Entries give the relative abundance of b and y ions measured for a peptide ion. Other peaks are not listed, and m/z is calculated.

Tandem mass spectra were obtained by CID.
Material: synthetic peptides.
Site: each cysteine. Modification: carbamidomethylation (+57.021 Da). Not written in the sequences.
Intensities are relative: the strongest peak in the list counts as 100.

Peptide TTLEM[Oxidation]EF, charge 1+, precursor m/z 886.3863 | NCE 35
```text
295.1288: 3 "y2"
442.1642: 41 "y3"
445.2293: 8 "b4"
571.2068: 13 "y4"
592.2647: 30 "b5"
684.2909: 36 "y5"
721.3073: 100 "b6"
785.3386: 5 "y6"
```

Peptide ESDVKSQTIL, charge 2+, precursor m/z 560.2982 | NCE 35
```text
217.0819: 4 "b2"
245.1860: 20 "y2"
332.1089: 8 "b3"
346.2336: 8 "y3"
431.1772: 26 "b4"
438.2089: 12 "b8 2+"
474.2922: 4 "y4"
494.7509: 100 "b9 2+"
495.7769: 34 "y9 2+"
689.4192: 34 "y6"
774.3629: 8 "b7"
788.4876: 6 "y7"
875.4105: 40 "b8"
903.5146: 4 "y8"
988.4946: 14 "b9"
```

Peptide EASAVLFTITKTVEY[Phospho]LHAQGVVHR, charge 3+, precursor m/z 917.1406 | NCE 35
```text
284.1717: 2 "y5 2+"
312.1779: 16 "y2"
348.2010: 3 "y6 2+"
359.1561: 4 "b4"
411.2463: 14 "y3"
452.2490: 13 "y8 2+"
458.2245: 13 "b5"
508.7910: 6 "y9 2+"
510.3147: 38 "y4"
567.3362: 29 "y5"
571.3086: 5 "b6"
581.3293: 7 "b11 2+"
630.3059: 27 "y10 2+"
695.3947: 42 "y6"
718.3770: 13 "b7"
744.3614: 17 "y12 2+"
745.9087: 12 "b14 2+"
766.4318: 64 "y7"
794.8852: 26 "y13 2+"
819.4247: 14 "b8"
858.9327: 21 "y14 2+"
867.4235: 8 "b15 2+"
903.4908: 34 "y8"
909.4565: 14 "y15 2+"
923.9655: 2 "b16 2+"
932.5088: 2 "b9"
965.9986: 31 "y16 2+"
992.4950: 14 "b17 2+"
1016.5748: 47 "y9"
1028.0135: 16 "b18 2+"
1033.5564: 7 "b10"
1090.0566: 83 "y18 2+"
1120.5536: 8 "b20 2+"
1146.5986: 100 "y19 2+"
1161.6514: 11 "b11"
1170.0878: 7 "b21 2+"
1196.1328: 12 "y20 2+"
1219.6219: 6 "b22 2+"
1231.6514: 8 "y21 2+"
1259.6045: 10 "y10"
1262.6991: 10 "b12"
1275.1675: 13 "y22 2+"
1288.1515: 12 "b23 2+"
1310.6860: 3 "y23 2+"
1388.6471: 6 "y11"
1487.7155: 3 "y12"
1490.8101: 3 "b14"
1588.7632: 1 "y13"
1716.8582: 1 "y14"
1733.8397: 1 "b15"
1817.9058: 2 "y15"
1846.9238: 2 "b16"
```

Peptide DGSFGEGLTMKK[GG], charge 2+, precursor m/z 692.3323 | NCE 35
```text
260.0877: 6 "b3"
261.1557: 38 "y1"
389.2507: 29 "y2"
396.2258: 3 "y6 2+"
407.1561: 3 "b4"
464.1776: 4 "b5"
489.2579: 5 "y8 2+"
520.2912: 28 "y3"
562.7921: 58 "y9 2+"
593.2202: 11 "b6"
606.3081: 16 "y10 2+"
621.3389: 65 "y4"
634.8188: 100 "y11 2+"
650.2416: 12 "b7"
734.4229: 14 "y5"
763.3257: 14 "b8"
791.4444: 64 "y6"
864.3734: 9 "b9"
920.4870: 20 "y7"
977.5084: 57 "y8"
995.4139: 37 "b10"
1123.5088: 19 "b11"
1124.5769: 13 "y9"
1211.6089: 1 "y10"
```

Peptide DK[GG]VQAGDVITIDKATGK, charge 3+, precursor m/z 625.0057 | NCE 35
```text
252.6606: 2 "y5 2+"
305.1819: 1 "y3"
358.1721: 8 "b2"
376.2191: 2 "y4"
417.2400: 5 "y8 2+"
457.2405: 10 "b3"
464.2302: 1 "b8 2+"
473.7820: 5 "y9 2+"
504.3140: 4 "y5"
523.3162: 6 "y10 2+"
571.2960: 2 "b10 2+"
580.8297: 10 "y11 2+"
585.2991: 2 "b4"
609.3405: 5 "y12 2+"
644.8590: 17 "y13 2+"
656.3362: 1 "b5"
685.3515: 1 "b12 2+"
708.8883: 18 "y14 2+"
732.4250: 5 "y7"
749.3990: 2 "b13 2+"
758.4225: 100 "y15 2+"
828.3846: 3 "b7"
833.4727: 12 "y8"
835.4414: 2 "b15 2+"
863.9521: 2 "b16 2+"
879.4915: 2 "y16 2+"
927.4531: 4 "b8"
946.5568: 4 "y9"
1040.5371: 1 "b9"
```

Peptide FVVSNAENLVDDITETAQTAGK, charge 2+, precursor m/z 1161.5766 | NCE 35
```text
376.2191: 5 "y4"
433.2445: 2 "b4"
504.2776: 7 "y5"
567.7855: 1 "y11 2+"
575.3148: 11 "y6"
618.3246: 3 "b6"
674.8332: 1 "y13 2+"
676.3624: 44 "y7"
731.3752: 3 "y14 2+"
747.3672: 6 "b7"
805.4050: 25 "y8"
852.9180: 1 "y16 2+"
861.4101: 5 "b8"
888.4365: 5 "y17 2+"
906.4527: 53 "y9"
945.4580: 4 "y18 2+"
974.4942: 21 "b9"
988.9740: 11 "y19 2+"
1019.5367: 15 "y10"
1038.5082: 15 "y20 2+"
1073.5626: 25 "b10"
1088.0424: 5 "y21 2+"
1134.5637: 35 "y11"
1188.5895: 8 "b11"
1249.5907: 100 "y12"
1303.6165: 7 "b12"
1348.6591: 66 "y13"
1416.7006: 18 "b13"
1461.7432: 19 "y14"
1517.7482: 5 "b14"
1575.7860: 25 "y15"
1646.7908: 15 "b15"
1704.8286: 15 "y16"
1747.8385: 8 "b16"
1775.8657: 12 "y17"
1818.8756: 6 "b17"
1889.9087: 5 "y18"
1946.9342: 8 "b18"
```

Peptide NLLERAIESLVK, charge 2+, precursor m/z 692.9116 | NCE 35
```text
228.1343: 7 "b2"
246.1812: 16 "y2"
341.2183: 9 "b3"
359.2653: 6 "y3"
405.7452: 2 "b7 2+"
446.2973: 69 "y4"
458.2847: 6 "y8 2+"
470.2609: 11 "b4"
513.7825: 18 "b9 2+"
522.8060: 2 "y9 2+"
570.3246: 7 "b10 2+"
575.3399: 16 "y5"
579.3481: 9 "y10 2+"
619.8588: 2 "b11 2+"
626.3621: 9 "b5"
635.8901: 2 "y11 2+"
697.3992: 4 "b6"
759.4611: 8 "y7"
810.4832: 28 "b7"
915.5622: 14 "y8"
939.5258: 100 "b8"
1026.5579: 36 "b9"
1044.6047: 9 "y9"
1139.6418: 90 "b10"
1157.6888: 6 "y10"
1238.7103: 95 "b11"
```

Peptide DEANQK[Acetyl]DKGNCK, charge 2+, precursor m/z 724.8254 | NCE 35
```text
245.0768: 10 "b2"
307.1435: 8 "y2"
421.1864: 6 "y3"
430.1569: 2 "b4"
478.2079: 45 "y4"
486.2251: 2 "b8 2+"
558.2155: 42 "b5"
567.2720: 46 "y9 2+"
571.7573: 2 "b10 2+"
602.7906: 63 "y10 2+"
606.3028: 84 "y5"
651.7726: 12 "b11 2+"
667.3119: 100 "y11 2+"
843.3479: 30 "b7"
891.4353: 48 "y7"
1019.4938: 6 "y8"
1028.4644: 5 "b9"
1133.5367: 4 "y9"
1142.5072: 30 "b10"
1204.5739: 6 "y10"
```

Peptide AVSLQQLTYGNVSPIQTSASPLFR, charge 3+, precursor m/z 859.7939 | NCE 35
```text
258.1448: 2 "b3"
322.1874: 4 "y2"
345.7003: 4 "y6 2+"
371.2289: 5 "b4"
435.2714: 6 "y3"
499.2875: 6 "b5"
503.7694: 23 "y9 2+"
532.3242: 78 "y4"
560.3115: 3 "y10 2+"
608.8379: 90 "y11 2+"
619.3562: 73 "y5"
627.3461: 15 "b6"
652.3539: 100 "y12 2+"
690.3933: 53 "y6"
701.8881: 10 "y13 2+"
740.4301: 41 "b7"
777.4254: 51 "y7"
787.4203: 75 "y15 2+"
841.4778: 62 "b8"
868.9520: 10 "y16 2+"
878.4730: 48 "y8"
919.4758: 55 "y17 2+"
976.0178: 22 "y18 2+"
1004.5411: 42 "b9"
1006.5316: 37 "y9"
1040.0471: 13 "y19 2+"
1061.5626: 13 "b10"
1104.0764: 22 "y20 2+"
1119.6157: 9 "y10"
1160.6184: 4 "y21 2+"
1175.6055: 19 "b11"
1204.1344: 8 "y22 2+"
1216.6685: 39 "y11"
1274.6740: 58 "b12"
1303.7004: 23 "y12"
1361.7059: 38 "b13"
1402.7689: 2 "y13"
1458.7587: 2 "b14"
1571.8428: 6 "b15"
1573.8333: 5 "y15"
```